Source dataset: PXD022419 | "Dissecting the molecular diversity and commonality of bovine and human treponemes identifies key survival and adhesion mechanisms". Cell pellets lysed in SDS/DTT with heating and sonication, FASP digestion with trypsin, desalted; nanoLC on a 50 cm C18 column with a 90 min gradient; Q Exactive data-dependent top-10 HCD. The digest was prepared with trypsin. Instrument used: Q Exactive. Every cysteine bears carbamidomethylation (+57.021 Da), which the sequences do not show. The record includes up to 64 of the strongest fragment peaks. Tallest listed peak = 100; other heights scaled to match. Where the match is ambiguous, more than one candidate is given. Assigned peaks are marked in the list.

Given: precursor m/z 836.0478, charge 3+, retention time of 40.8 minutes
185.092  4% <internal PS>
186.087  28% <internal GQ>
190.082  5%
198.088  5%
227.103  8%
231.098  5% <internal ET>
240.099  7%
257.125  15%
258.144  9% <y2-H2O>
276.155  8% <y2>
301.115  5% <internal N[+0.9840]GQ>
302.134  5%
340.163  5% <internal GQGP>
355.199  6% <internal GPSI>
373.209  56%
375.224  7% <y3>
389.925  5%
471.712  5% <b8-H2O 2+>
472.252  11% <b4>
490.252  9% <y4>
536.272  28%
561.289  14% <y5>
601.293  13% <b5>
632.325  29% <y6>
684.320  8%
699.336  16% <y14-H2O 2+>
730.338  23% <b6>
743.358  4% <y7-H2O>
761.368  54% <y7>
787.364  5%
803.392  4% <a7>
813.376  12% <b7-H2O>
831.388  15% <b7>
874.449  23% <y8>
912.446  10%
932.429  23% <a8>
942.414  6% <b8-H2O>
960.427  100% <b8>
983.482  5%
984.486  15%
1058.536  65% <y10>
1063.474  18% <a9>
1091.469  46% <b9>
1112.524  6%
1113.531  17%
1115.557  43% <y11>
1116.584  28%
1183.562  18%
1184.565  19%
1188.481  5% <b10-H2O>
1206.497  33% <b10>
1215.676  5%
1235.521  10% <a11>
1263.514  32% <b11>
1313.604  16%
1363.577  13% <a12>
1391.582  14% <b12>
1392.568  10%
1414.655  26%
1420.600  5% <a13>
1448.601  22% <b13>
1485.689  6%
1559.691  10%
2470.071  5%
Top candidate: LRSDEETEMN[+0.9840]GQGPSIEAADVEK
ID confidence: 98%
Elemental formula: C101H164N28O44S
Calculated mass: 2505.1177 Da
Explained intensity: 69%
Bonds covered: 17 of 22
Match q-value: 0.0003
From protein: 1-phosphofructokinase (fruK, A0A0B7GSE7)
Order taken from the database: L1-D4, P14-S15, E22-K23